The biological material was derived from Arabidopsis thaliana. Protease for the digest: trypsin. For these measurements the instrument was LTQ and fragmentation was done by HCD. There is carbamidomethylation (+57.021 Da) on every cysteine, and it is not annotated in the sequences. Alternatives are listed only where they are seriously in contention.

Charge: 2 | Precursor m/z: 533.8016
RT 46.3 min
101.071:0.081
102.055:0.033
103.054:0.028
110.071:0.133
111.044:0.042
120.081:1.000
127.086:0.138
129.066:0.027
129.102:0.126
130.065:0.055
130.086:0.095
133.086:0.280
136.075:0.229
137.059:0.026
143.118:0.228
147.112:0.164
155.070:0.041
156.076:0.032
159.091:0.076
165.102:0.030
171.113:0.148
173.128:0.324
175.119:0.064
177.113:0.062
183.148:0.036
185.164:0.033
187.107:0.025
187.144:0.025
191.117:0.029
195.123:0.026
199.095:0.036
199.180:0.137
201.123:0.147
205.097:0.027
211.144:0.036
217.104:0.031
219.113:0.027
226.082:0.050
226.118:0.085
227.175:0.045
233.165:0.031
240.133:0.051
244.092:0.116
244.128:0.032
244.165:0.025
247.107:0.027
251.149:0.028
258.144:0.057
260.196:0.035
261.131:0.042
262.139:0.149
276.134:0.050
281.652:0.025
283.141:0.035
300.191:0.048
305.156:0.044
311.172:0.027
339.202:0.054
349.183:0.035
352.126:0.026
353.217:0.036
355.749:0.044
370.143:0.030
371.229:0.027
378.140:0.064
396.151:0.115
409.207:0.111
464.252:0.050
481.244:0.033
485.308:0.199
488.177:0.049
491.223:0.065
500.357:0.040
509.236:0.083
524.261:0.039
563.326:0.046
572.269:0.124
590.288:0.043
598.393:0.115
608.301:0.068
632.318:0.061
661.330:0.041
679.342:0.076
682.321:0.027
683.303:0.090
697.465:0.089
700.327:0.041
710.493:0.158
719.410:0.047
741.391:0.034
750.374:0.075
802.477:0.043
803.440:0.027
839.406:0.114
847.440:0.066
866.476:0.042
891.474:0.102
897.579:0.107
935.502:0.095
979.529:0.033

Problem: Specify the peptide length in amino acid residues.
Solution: 10 residues.

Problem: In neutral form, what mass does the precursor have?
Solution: With 1.00728 as the proton mass, (m/z − 1.00728) × 2 = 1065.589 Da.

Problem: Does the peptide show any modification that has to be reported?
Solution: Affirmative: oxidation on M8.

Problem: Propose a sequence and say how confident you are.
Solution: SIFGVVGM(+15.99)LK
Estimated probability: 99%

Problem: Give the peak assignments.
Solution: 120.08 imm. F | 173.13 a2 | 147.11 y1 | 201.12 b2 | 129.10 y1-H2O | 598.39 y6-CH4SO | 130.09 y1-NH3 | 464.25 y4 | 719.41 y7 | 563.33 y5 | 802.48 y8-CH4SO | 866.48 y8 | 260.20 y2
Further peaks fit a co-eluting peptide: EEHLVAAFQYFDK, 3+, precursor 532.93. Ions: 262.14 y2 | 396.15 b3 | 409.21 y3 | 509.24 b4 | 572.27 y4 | 608.30 b5 | 679.34 b6 | 700.33 y5 | 750.37 b7